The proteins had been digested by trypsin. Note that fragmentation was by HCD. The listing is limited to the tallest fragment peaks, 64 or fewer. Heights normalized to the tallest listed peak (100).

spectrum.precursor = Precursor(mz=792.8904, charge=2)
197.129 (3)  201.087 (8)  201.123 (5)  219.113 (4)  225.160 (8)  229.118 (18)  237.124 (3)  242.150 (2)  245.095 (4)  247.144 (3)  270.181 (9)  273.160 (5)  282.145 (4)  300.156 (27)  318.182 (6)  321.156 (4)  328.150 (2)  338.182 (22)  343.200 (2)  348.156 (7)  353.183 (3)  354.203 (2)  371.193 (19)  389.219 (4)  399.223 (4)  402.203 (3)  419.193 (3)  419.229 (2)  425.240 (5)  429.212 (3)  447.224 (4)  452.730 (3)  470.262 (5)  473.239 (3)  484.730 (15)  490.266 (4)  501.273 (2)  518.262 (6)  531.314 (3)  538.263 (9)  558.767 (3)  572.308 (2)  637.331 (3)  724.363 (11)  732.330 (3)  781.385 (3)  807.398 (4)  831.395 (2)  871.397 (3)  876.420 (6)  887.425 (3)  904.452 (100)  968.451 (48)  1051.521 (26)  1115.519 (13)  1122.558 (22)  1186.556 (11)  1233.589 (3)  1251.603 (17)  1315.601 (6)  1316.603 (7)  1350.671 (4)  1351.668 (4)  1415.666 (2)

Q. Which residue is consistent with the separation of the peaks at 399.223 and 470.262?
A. Gap: 71.039 | Match: alanine (A) | Residue mass: 71.037

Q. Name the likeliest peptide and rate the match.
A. VAVEAFPM(ox)SVAEYR
Estimated probability: 0.99

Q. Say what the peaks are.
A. {"y(2) +YR": 338.18, "y(4) +AE": 538.26, "y(5) +V": 637.33, "y(6) +S": 724.36, "y(7) +M(ox)": 871.40, "y(8) +P": 968.45, "y(8)++": 484.73, "y(9) +F": 1115.52, "y(10) +A": 1186.56, "y(11) +E": 1315.60, "b(3) +VAV": 270.18, "b(4) +E": 399.22, "b(5) +A": 470.26, "y(2)-NH3": 321.16, "y(7)-CH4SO": 807.40, "y(8)-CH4SO": 904.45, "y(8)-CH4SO++": 452.73, "y(9)-CH4SO": 1051.52, "y(10)-CH4SO": 1122.56, "y(11)-CH4SO": 1251.60, "y(12)-CH4SO": 1350.67, "internal-AVE-H2O": 282.15, "internal-AVE": 300.16, "internal-EAF": 348.16, "internal-AVEA": 371.19, "internal-VEAF": 447.22, "y(11) iso1": 1316.60, "y(12)-CH4SO iso1": 1351.67}

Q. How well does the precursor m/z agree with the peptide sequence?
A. That is an error of +0.5 ppm, since the calculated m/z is 792.8900.

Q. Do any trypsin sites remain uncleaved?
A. None were missed.